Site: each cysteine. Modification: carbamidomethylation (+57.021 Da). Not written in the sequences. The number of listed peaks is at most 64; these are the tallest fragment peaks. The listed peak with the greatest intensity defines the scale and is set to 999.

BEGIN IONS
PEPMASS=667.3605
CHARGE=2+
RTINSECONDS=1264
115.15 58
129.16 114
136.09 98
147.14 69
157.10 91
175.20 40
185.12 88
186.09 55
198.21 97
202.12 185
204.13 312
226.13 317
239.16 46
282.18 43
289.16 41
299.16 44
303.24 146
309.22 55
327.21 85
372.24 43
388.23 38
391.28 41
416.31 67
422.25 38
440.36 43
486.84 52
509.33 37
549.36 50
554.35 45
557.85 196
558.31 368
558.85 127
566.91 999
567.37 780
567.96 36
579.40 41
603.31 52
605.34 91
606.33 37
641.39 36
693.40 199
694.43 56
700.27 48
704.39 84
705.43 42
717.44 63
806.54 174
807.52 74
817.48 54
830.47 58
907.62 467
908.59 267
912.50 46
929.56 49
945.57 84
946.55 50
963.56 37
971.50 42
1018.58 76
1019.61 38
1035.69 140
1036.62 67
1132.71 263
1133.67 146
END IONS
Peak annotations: 147.14: y1 +K; 204.13: y2 +G; 303.24: y3 +V; 416.31: y4 +L; 579.40: y5 +Y; 693.40: y6 +N; 806.54: y7 +I; 907.62: y8 +T; 1035.69: y9 +Q; 1132.71: y10 +P; 566.91: y10^2; 202.12: b2 +SN; 299.16: b3 +P; 641.39: b6 +QTI; 129.16: y1-H2O; 1018.58: y9-NH3; 557.85: y10-H2O^2; 185.12: b2-NH3; 282.18: b3-NH3; 136.09: Imm-Y; 694.43: y6+i; 807.52: y7+i; 908.59: y8+i; 1019.61: y9-NH3+i; 1036.62: y9+i; 1133.67: y10+i
Suggested sequence: SNPQTINYLVGK
How sure: 99%
Could also be: none
Formula: C59H96N16O19 | Monoisotopic mass: 1332.7038 Da | Precursor error: +2.0 ppm | Intensity explained: 56% | Cleavages seen: 10 of 11 | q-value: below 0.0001 | Source protein: Aspartyl/glutamyl-tRNA(Asn/Gln) amidotransferase subunit B (gatB, A9A1C9) | Residues: 433-444

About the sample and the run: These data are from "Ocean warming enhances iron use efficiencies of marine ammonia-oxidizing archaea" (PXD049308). Taxon: Nitrosopumilus maritimus SCM1. Recorded for this sample: strain: SCM1; material: whole cells; medium: trace metal clean medium with 1 mM ammonia. Digested with trypsin. Data were collected on Orbitrap Fusion. The fragment scans are low resolution (about ±0.5 m/z).